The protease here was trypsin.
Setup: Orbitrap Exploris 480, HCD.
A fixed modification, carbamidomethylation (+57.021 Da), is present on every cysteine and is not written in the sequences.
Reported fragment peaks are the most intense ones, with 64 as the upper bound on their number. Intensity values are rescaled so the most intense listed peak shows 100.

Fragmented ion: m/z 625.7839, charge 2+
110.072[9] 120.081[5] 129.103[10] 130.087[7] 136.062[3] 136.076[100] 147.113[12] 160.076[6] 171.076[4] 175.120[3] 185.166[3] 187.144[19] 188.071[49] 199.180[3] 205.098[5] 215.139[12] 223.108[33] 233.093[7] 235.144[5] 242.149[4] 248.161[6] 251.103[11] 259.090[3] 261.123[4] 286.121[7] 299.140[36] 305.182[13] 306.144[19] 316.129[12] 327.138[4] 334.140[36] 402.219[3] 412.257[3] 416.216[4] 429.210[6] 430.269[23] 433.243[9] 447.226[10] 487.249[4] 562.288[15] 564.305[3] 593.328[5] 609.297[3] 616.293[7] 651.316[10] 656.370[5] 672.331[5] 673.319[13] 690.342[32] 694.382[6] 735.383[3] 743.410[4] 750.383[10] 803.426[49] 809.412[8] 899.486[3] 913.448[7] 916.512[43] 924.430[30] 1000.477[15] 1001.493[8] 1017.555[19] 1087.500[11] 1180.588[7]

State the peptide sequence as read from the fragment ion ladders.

The precursor appears at m/z 625.7839 with charge 2+; its neutral mass is 1249.553 Da.

y series read C-terminus first; origin at water plus a proton (19.018):
y1 147.113: +128.095 = K
y? 430.269: +283.156 = residues left unassigned
y? 593.328: +163.059 = Y
y? 694.382: +101.054 = T
y? 809.412: +115.030 = D
y? 924.430: +115.018 = D
y? 1087.500: +163.070 = Y
Step from the last y ion to MH+: 163.06 = Y

These singly charged ions give only part of the sequence: YYDDTY[283.156 Da]K.

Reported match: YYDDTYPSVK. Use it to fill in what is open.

283.156: PSV, 283.153 by calculation
Total: 1249.550 Da calculated, 1249.553 Da from the precursor.

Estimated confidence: confident, 99%
Ions assigned:
mz,ion
147.113,y1
430.269,y4
593.328,y5
694.382,y6
809.412,y7
924.430,y8
1087.500,y9
327.138,b2
129.103,y1-H2O
130.087,y1-NH3
412.257,y4-H2O
299.140,a2
447.226,internal YPSV
136.076,Imm-Y